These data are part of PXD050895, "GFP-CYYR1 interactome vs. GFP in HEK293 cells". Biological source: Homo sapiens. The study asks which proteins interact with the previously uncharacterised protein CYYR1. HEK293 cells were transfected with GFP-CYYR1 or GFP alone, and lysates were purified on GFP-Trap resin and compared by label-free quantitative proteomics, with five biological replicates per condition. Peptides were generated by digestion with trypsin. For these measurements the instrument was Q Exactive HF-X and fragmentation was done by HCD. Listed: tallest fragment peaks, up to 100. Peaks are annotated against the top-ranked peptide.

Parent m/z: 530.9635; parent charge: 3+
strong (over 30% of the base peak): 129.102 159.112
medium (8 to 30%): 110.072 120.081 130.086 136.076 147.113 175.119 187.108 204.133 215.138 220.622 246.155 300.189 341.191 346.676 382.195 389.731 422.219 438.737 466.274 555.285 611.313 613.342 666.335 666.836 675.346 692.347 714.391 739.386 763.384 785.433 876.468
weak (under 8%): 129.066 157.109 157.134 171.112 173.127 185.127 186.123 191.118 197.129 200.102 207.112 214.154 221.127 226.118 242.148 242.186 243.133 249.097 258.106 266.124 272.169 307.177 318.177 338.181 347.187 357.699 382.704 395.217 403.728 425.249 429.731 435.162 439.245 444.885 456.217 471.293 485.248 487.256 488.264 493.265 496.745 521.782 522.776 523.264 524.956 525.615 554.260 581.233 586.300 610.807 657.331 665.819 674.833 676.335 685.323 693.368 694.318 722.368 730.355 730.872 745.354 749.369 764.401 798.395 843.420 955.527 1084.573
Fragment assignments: y1 +K = 147.113 | y3 +YR = 466.274 | y4 +F = 613.342 | y4^2+ = 307.177 | y5 +T = 714.391 | y5^2+ = 357.699 | y6 +A = 785.433 | y8 +GL = 955.527 | y9 +E = 1084.573 | y10^2+ +H = 611.313 | y11^2+ +Q = 675.346 | y12^2+ +K = 739.386 | y12^3+ = 493.265 | b2 +IK = 242.186 | b6 = 693.368 | b6^2+ = 347.187 | b7^2+ +L = 403.728 | b8^2+ +A = 439.245 | y1-H2O = 129.102 | y1-NH3 = 130.086 | y11-H2O^2+ = 666.335 | y11-NH3^2+ = 666.836 | y12-NH3^2+ = 730.872 | b6-NH3 = 676.335 | b6-H2O^2+ = 338.181 | b7-NH3^2+ = 395.217 | prec-H2O^3+ = 524.956 | internal GLA = 242.148 | internal KQHE = 523.264 | immonium H = 110.072 | immonium F = 120.081 | immonium Y = 136.076
Best candidate: IKQHEGLATFYRK
Probability: 0.99
Precursor error: +0.5 ppm
Intensity explained: 45%
Bond coverage: 11 of 12
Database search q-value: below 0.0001
Protein match: 2',5'-phosphodiesterase 12 (PDE12, Q6L8Q7)
Organism: Homo sapiens